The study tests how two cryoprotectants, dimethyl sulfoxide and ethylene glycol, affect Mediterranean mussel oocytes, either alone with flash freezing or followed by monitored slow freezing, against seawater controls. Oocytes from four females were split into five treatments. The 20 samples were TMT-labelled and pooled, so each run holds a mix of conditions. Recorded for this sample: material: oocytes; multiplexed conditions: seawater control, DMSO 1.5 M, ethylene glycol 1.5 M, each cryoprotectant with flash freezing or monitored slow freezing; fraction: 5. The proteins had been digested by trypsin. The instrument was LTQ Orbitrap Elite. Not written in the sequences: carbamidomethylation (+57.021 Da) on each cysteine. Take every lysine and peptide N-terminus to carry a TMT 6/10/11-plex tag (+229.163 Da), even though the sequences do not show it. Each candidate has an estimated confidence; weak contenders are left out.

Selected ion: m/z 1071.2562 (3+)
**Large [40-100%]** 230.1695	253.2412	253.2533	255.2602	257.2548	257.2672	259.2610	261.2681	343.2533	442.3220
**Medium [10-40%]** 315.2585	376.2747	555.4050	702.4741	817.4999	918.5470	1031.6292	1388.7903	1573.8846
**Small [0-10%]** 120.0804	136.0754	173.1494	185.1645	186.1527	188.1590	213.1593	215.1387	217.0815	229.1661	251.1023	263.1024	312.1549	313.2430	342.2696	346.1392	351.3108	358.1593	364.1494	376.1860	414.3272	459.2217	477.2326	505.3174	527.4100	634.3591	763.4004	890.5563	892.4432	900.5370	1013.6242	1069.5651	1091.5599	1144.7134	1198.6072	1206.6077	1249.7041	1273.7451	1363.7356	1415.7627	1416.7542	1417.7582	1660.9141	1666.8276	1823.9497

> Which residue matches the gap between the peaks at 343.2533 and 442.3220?
The step is 99.0687; valine (V) has residue mass 99.0684 and matches it.

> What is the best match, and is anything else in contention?
1) IVLFDTLLEDYSPLNKEEEEK (high)

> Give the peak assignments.
376.2747: y1, 505.3174: y2, 634.3591: y3, 763.4004: y4, 892.4432: y5, 1249.7041: y6, 1363.7356: y7, 1573.8846: y9, 1660.9141: y10, 343.2533: b1, 442.3220: b2, 555.4050: b3, 702.4741: b4, 817.4999: b5, 918.5470: b6, 1031.6292: b7, 1144.7134: b8, 1388.7903: b10, 900.5370: b6-H2O, 1013.6242: b7-H2O, 315.2585: a1, 414.3272: a2, 527.4100: a3, 890.5563: a6, 346.1392: int(FDT-H2O), 358.1593: int(LED), 364.1494: int(FDT), 376.1860: int(LFD), 477.2326: int(LFDT), 120.0804: imm(F), 136.0754: imm(Y), 230.1695: cleaved tag

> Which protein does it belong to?
CAAX prenyl protease (MGAL_10B018540, A0A8B6HNI8), residues 219 to 239.

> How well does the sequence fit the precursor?
With a calculated m/z of 1071.2579, the error comes to -1.6 ppm.

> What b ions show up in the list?
b1, b2, b3, b4, b5, b6, b7, b8 and b10.